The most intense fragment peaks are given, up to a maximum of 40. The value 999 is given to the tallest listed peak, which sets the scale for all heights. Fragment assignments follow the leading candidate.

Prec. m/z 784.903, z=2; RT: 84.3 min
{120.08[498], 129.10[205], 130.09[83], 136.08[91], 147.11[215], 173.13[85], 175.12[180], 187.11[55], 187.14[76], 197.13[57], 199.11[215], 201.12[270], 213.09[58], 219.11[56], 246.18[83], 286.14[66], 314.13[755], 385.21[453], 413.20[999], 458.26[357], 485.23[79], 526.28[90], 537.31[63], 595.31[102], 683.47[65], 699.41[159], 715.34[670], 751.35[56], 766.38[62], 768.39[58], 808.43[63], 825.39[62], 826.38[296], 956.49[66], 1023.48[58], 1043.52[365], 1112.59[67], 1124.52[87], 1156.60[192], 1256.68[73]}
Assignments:
147.11  y1
246.18  y2
458.26  y4
715.34  y6
956.49  y8
1043.52  y9
1156.60  y10
199.11  b2
314.13  b3
413.20  b4
526.28  b5
129.10  y1-H2O
130.09  y1-NH3
825.39  y7-H2O
826.38  y7-NH3
595.31  b6-H2O
286.14  a3
385.21  a4
173.13  internal IS-CO
201.12  internal IS
213.09  internal PD
Candidate: [Formyl]-LGDVISIQPC[Carbamidomethyl]PDVK, probability 0.90
Mods: formylation on the N-terminus and carbamidomethylation on C10
Calculated monoisotopic mass: 1567.7916 Da
Bond coverage: 9 of 13
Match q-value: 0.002
Organism: Homo sapiens
Neutral mass: 1567.791 Da
Residues whose order the peaks leave open: L1-G2, I7-Q8, P9-C10, P11-D12

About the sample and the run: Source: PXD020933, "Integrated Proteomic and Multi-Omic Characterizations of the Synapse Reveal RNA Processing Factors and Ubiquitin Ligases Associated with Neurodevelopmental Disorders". Species listed for the study: Homo sapiens and Mus musculus. Sample conditions: strain: hiPSC-derived induced neurons; material: induced neurons; time: 3 weeks; extract: postsynaptic density fraction. Proteolysis: trypsin. Mass spectrometer: Q Exactive. Fragmentation method: HCD.